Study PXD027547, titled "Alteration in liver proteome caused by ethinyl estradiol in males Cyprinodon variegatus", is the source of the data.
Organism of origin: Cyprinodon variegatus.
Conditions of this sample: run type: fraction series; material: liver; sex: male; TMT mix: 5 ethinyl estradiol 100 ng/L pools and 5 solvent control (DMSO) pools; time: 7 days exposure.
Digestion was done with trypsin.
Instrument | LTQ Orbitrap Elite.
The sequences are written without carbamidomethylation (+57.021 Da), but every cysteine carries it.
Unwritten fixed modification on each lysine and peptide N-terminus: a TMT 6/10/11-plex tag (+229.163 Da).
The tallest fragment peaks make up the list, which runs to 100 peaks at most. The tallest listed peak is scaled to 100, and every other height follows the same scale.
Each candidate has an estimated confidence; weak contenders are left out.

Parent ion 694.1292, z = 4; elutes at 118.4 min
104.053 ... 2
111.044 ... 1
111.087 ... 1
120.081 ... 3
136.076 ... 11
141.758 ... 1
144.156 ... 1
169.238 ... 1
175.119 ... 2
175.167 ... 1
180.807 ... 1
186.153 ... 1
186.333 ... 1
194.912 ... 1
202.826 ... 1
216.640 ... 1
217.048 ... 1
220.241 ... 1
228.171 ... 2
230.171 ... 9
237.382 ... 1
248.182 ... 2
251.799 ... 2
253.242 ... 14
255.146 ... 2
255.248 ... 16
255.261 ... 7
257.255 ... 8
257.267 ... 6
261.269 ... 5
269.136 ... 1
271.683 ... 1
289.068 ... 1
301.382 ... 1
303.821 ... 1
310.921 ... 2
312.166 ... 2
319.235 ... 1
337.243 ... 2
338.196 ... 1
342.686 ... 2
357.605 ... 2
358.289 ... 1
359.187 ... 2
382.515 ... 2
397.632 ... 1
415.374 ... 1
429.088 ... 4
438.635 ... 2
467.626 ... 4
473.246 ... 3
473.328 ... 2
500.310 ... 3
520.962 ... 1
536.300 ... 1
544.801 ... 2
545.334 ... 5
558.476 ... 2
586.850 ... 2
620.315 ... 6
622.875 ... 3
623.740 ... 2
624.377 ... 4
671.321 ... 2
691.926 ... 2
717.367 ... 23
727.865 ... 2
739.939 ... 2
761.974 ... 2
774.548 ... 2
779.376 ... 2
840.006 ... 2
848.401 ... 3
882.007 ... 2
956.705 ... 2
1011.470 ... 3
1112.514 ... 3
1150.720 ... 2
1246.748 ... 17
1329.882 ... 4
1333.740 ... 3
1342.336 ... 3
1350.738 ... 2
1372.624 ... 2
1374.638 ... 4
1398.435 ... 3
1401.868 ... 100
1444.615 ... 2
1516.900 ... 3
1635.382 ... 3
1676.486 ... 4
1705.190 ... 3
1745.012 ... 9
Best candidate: NKDKIDPYTYMPFGSGPR
Confidence: 0.99
Mods: only the fixed ones | Theoretical neutral mass: 2772.4878 Da | Precursor error: -0.0 ppm | Explained intensity: 49% | Organism: Cyprinodon variegatus | Order not fixed by the main ion series: N1-D6, G14-P17
Interpreted peaks: 104.053 (Imm-M), 120.081 (Imm-F), 136.076 (Imm-Y), 175.119 (y1), 230.171 (whole tag), 255.146 (y2-NH3), 312.166 (y3-NH3), 359.187 (y7^2+), 473.246 (y5), 500.310 (b7^3+), 620.315 (y6), 717.367 (y7), 848.401 (y8), 882.007 (b9^2+), 1011.470 (y9), 1112.514 (y10), 1372.624 (y12), 1401.868 (b6), 1745.012 (b9-H2O)